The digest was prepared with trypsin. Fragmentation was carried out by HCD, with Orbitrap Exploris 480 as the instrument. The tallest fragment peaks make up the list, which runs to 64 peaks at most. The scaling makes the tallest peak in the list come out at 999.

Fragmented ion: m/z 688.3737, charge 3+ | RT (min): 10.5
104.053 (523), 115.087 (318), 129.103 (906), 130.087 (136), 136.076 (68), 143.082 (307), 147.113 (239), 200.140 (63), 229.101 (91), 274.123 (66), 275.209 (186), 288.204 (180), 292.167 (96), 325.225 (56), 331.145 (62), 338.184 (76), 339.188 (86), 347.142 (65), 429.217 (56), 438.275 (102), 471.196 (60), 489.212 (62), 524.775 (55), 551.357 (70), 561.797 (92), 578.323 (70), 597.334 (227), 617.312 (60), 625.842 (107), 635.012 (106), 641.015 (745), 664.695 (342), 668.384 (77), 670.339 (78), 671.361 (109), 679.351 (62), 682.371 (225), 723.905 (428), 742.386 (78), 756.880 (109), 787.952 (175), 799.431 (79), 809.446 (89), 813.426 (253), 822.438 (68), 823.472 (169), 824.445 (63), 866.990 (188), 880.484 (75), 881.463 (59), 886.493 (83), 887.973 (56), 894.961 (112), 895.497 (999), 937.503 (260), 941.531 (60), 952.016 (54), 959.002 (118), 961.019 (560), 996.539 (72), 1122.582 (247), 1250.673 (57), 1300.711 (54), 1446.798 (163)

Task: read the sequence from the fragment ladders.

Given a precursor m/z of 688.3737 and a charge of 3+, the neutral mass equals 2062.099 Da.

y-ion ladder, read starting at the C-terminus, from H2O plus a proton (19.018):
y1 147.113: +128.095 = K
y2 275.209: +128.096 = K
y3 438.275: +163.066 = Y
y4 551.357: +113.082 = L/I
y6 809.446: +258.089 = a mass that would fit E + E
y7 880.484: +71.038 = A
y8 937.503: +57.019 = G
y10 1122.582: +185.079 = maybe A + N, or G + Q; order not shown
y11 1250.673: +128.091 = K
y13 1446.798: +196.125 = maybe P + V; order not shown
Intact peptide (MH+) less the final y ion: 616.31 = a gap, not read here

Reading from the N-terminal end, the b series starts at a proton (1.007):
b2 143.082: +142.075 = a mass that would fit A + A
b3 274.123: +131.041 = M
b4 331.145: +57.022 = G
b6 489.212: +158.067 = maybe A + S, or G + T; order not shown
b7 617.312: +128.100 = K
b9 813.426: +196.114 = maybe P + V; order not shown
b10 941.531: +128.105 = K

Together the steps give [142.075 Da]MG[158.067 Da]K[196.114 Da]K[185.079 Da]GA[258.089 Da]LYKK, with each open stretch written as its mass. Leu and Ile weigh the same, so both are written L.

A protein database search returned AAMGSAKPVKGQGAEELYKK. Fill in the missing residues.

142.075 = AA (calculated 142.074)
158.067 = SA (calculated 158.069)
196.114 = PV (calculated 196.121)
185.079 = GQ (calculated 185.080)
258.089 = EE (calculated 258.085)
The peptide's calculated mass is 2062.088 Da.

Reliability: firm, 99%
Peak identities:
mz,ion
104.053,immonium M
115.087,a2
129.103,y1-H2O
130.087,y1-NH3
136.076,immonium Y
143.082,b2
147.113,y1
200.140,int AK
274.123,b3
275.209,y2
292.167,int YK
325.225,int KPV
331.145,b4
347.142,int AMGS
438.275,y3
489.212,b6
524.775,y9-NH3++
551.357,y4
561.797,y10++
597.334,y17+++
617.312,b7
625.842,y11++
641.015,y18+++
664.695,y19+++
682.371,parent-H2O+++
723.905,y13++
756.880,b16++
787.952,y14++
809.446,y6
813.426,b9
823.472,y15++
866.990,y16++
880.484,y7
886.493,y17-H2O++
894.961,b18++
895.497,y17++
937.503,y8
941.531,b10
952.016,y18-H2O++
959.002,b19++
961.019,y18++
996.539,y19++
1122.582,y10
1250.673,y11
1446.798,y13